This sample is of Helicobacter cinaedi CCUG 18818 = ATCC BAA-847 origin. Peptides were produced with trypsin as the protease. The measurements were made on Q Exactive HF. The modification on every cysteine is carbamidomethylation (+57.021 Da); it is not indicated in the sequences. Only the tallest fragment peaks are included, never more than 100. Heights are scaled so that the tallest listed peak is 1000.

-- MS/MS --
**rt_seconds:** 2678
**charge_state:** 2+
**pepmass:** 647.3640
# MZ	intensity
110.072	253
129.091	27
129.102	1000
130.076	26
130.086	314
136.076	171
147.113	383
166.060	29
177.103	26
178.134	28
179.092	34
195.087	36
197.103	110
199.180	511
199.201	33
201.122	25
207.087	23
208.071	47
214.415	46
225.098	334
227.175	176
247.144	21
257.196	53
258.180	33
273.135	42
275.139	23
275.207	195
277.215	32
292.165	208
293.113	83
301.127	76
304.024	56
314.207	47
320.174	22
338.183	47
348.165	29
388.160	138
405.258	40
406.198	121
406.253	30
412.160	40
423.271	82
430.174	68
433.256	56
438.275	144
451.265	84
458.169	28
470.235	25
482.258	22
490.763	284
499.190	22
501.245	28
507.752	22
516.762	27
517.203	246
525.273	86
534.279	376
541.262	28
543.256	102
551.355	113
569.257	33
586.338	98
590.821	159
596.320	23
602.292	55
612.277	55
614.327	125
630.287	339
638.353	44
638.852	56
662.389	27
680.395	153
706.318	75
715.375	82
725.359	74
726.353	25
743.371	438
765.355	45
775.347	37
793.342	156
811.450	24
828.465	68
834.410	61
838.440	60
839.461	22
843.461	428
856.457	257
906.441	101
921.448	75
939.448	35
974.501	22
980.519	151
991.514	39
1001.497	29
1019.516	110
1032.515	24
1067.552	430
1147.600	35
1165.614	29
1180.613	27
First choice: LLSHYEIYKK (very strong, 99%)
Modified residues: none | Explained intensity: 81% | Backbone bonds with an ion: 9 of 9 | Order taken from the database: none
Labelled peaks: 129.102 = y1-H2O; 199.180 = a2; 743.371 = b6; 1067.552 = y8; 843.461 = y6; 147.113 = y1; 534.279 = y8 2+; 225.098 = int SH; 130.086 = y1-NH3; 490.763 = y7 2+; 856.457 = b7; 110.072 = imm(H); 517.203 = int SHYE; 292.165 = int YK; 275.207 = y2; 227.175 = b2; 136.076 = imm(Y); 590.821 = y9 2+; 680.395 = y5; 980.519 = y7; 438.275 = y3; 388.160 = int SHY; 614.327 = b5; 406.198 = int YEI; 551.355 = y4; 1019.516 = b8; 197.103 = int SH-CO; 543.256 = int HYEI; 586.338 = a5; 525.273 = y8-H2O 2+; 451.265 = b4; 293.113 = int YE; 715.375 = a6; 423.271 = a4; 301.127 = int HY; 725.359 = b6-H2O; 430.174 = int HYE; 828.465 = a7; 838.440 = b7-H2O; 638.852 = parent-NH3 2+; 433.256 = b4-H2O; 257.196 = y2-H2O; 314.207 = b3; 338.183 = int LSH; 638.353 = parent-H2O 2+; 273.135 = int HY-CO; 412.160 = int HYE-H2O; 258.180 = y2-NH3; 569.257 = int YEIY; 501.245 = int LSHY; 662.389 = y5-H2O; 201.122 = int LS; 207.087 = int SH-H2O; 596.320 = b5-H2O